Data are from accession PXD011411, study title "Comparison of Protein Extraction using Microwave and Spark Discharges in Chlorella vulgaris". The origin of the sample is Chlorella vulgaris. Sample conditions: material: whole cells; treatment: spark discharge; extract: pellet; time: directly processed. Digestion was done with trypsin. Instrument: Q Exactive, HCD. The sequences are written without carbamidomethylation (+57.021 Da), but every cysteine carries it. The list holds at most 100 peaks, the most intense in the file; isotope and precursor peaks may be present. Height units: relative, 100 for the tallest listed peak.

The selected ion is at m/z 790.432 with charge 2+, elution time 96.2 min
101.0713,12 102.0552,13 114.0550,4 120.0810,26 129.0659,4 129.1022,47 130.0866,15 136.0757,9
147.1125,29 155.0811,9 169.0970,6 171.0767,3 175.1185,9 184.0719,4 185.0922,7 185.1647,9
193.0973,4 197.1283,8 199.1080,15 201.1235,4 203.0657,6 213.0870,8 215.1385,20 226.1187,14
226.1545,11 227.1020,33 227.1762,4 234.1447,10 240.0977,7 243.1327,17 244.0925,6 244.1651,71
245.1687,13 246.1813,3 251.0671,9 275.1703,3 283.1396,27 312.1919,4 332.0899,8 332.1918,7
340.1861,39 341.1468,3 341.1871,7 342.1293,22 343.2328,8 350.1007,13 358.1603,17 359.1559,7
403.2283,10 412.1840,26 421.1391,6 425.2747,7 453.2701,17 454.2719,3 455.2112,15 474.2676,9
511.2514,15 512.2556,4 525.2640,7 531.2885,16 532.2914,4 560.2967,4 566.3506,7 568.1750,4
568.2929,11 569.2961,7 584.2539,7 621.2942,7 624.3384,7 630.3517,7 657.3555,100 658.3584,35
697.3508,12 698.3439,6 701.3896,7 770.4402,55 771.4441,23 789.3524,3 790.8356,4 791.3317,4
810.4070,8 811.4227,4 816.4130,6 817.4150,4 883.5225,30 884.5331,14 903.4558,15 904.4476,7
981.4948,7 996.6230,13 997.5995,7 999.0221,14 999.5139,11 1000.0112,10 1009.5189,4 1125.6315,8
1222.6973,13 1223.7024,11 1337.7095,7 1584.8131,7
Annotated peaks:
  101.07 imm. Q
  102.06 imm. E
  129.10 y1-H2O
  130.09 y1-NH3
  147.11 y1
  215.14 a2
  243.13 b2
  246.18 y2
  283.14 int PGQ
  340.19 int PEL
  341.19 int PEL isotope
  342.13 int EDP
  358.16 b3
  412.18 int PGQE
  453.27 int PELI
  454.27 int PELI isotope
  455.21 b4
  511.25 int PGQEV
  512.26 int PGQEV isotope
  560.30 y5
  566.35 int PELIL
  584.25 b5
  657.36 y6
  658.36 y6 isotope
  697.35 b6
  770.44 y7
  771.44 y7 isotope
  883.52 y8
  884.53 y8 isotope
  996.62 y9
  1125.63 y10
  1222.70 y11
  1223.70 y11 isotope
  1337.71 y12
First choice: IEDPELILPGQEVK
Confidence in the match: very strong
Modified residues: none; Molecular formula: C71H118N16O24; Intensity explained: 54%; Backbone bonds with an ion: 10 of 13; Stretches of unproven order: I1-E2, G10-E12